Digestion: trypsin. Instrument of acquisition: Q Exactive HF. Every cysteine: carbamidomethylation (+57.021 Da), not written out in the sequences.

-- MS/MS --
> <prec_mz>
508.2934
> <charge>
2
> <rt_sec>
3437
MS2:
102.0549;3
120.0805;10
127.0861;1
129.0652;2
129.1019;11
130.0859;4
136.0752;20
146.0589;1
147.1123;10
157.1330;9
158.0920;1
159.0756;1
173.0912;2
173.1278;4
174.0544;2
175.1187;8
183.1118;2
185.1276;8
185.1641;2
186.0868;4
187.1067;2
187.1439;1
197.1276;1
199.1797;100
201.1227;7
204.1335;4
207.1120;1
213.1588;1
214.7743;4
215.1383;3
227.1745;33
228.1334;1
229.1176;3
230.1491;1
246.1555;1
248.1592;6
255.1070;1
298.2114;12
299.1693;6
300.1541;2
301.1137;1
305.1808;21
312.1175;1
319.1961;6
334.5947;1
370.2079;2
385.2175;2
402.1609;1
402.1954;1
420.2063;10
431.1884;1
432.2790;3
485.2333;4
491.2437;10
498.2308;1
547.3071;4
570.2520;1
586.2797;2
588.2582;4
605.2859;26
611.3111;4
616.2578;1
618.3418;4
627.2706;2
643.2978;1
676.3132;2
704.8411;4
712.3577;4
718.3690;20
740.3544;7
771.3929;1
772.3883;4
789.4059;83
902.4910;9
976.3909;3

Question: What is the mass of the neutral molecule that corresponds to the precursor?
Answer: The value is 1014.572 Da, the product of (m/z − 1.00728) and 2.

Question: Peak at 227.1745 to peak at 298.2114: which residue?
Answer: A residue mass of 71.0371, that of alanine (A), matches the observed gap of 71.0369.

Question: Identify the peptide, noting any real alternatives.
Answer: LIALNADTGK
Confidence in the match: very strong, 99%

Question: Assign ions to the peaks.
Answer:
- 147.1123: y1
- 204.1335: y2
- 305.1808: y3
- 420.2063: y4
- 491.2437: y5
- 605.2859: y6
- 718.3690: y7
- 789.4059: y8
- 902.4910: y9
- 227.1745: b2
- 298.2114: b3
- 129.1019: y1-H2O
- 130.0859: y1-NH3
- 187.1067: y2-NH3
- 402.1954: y4-H2O
- 588.2582: y6-NH3
- 771.3929: y8-H2O
- 199.1797: a2
- 157.1330: internal IA-CO
- 158.0920: internal NA-CO
- 159.0756: internal TG
- 185.1276: internal IA
- 186.0868: internal NA
- 228.1334: internal LN
- 299.1693: internal ALN
- 301.1137: internal NAD
- 370.2079: internal ALNA
- 402.1609: internal NADT
Likely interfering peptide: IDRPEEYADIATK/3 at m/z 507.59, with b2 229.1176, y2 248.1592, y3 319.1961, b3 385.2175, y4 432.2790, y5 547.3071, b5 611.3111, y6 618.3418, b6 740.3544